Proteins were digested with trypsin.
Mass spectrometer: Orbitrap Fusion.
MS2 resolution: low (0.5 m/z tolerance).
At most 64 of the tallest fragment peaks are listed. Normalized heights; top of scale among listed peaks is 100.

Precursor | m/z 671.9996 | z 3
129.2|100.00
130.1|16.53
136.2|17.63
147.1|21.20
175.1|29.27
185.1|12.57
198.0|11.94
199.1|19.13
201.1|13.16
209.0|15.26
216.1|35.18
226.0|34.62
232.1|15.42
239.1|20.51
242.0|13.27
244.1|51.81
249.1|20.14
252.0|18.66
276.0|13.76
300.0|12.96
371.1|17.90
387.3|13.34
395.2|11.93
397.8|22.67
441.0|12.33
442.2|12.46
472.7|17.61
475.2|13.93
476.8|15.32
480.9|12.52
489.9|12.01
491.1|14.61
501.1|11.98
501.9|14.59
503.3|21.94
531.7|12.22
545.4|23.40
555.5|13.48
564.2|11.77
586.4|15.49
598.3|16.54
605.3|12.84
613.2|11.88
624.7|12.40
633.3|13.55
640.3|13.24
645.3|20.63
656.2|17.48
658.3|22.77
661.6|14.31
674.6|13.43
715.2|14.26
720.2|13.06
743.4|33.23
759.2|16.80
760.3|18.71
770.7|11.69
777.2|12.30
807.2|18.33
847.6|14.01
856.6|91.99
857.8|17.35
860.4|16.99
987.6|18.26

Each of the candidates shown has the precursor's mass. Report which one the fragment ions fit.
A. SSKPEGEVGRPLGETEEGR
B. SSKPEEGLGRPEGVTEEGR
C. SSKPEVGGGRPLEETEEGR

Select A (SSKPEGEVGRPLGETEEGR).

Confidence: 99%
Ion assignments: 147.1 (a(2)); 175.1 (y(1) or b(2)); 232.1 (y(2)); 586.4 (b(6)); 715.2 (y(13)++ or b(7)); 720.2 (y(6)); 743.4 (y(14)++); 777.2 (y(7)); 856.6 (y(16)++); 987.6 (y(9))